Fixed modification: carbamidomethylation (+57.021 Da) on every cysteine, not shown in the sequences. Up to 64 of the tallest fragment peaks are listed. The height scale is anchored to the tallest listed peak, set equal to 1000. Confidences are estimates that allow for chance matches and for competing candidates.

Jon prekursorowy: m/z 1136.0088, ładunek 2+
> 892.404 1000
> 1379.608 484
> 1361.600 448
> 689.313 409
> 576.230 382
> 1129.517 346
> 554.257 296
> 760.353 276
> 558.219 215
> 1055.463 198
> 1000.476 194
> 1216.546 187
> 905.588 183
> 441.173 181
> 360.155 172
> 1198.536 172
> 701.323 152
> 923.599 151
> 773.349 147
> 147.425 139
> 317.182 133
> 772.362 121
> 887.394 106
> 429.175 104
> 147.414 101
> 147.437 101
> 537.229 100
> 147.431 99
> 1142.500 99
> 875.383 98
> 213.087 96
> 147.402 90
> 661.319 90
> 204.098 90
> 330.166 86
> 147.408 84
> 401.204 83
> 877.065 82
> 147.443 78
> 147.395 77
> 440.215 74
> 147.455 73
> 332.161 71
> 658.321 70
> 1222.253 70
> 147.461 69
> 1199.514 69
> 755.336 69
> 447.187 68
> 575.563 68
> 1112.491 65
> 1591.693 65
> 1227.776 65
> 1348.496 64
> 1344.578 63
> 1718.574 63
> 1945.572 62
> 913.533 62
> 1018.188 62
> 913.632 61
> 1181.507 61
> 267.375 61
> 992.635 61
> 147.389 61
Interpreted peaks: [(204.098, "y2"), (317.182, "y3"), (892.404, "y8"), (1055.463, "y9"), (1142.500, "y10"), (441.173, "b4"), (554.257, "b5"), (701.323, "b6"), (772.362, "b7"), (887.394, "b8"), (1000.476, "b9"), (1129.517, "b10"), (1216.546, "b11"), (1379.608, "b12"), (1591.693, "b14"), (875.383, "y8-NH3"), (537.229, "b5-NH3"), (755.336, "b7-NH3"), (1112.491, "b10-NH3"), (1198.536, "b11-H2O"), (1199.514, "b11-NH3"), (1361.600, "b12-H2O"), (213.087, "PD internal"), (330.166, "LES internal"), (360.155, "PDF internal"), (401.204, "SEIA internal"), (440.215, "PNDI internal"), (447.187, "PDFS internal"), (576.230, "PDFSE internal"), (658.321, "PNDIFA internal"), (689.313, "PDFSEI internal")]
Top hit: NPNDIFADLESYPDFSEIAN
Reliability: firm, 99%
Monoisotopic mass: 2270.0015 Da
Error: +0.7 ppm

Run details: Conditions of this sample: run type: standard. MS2 fragmentation method: HCD. The sample consists of synthetic peptides.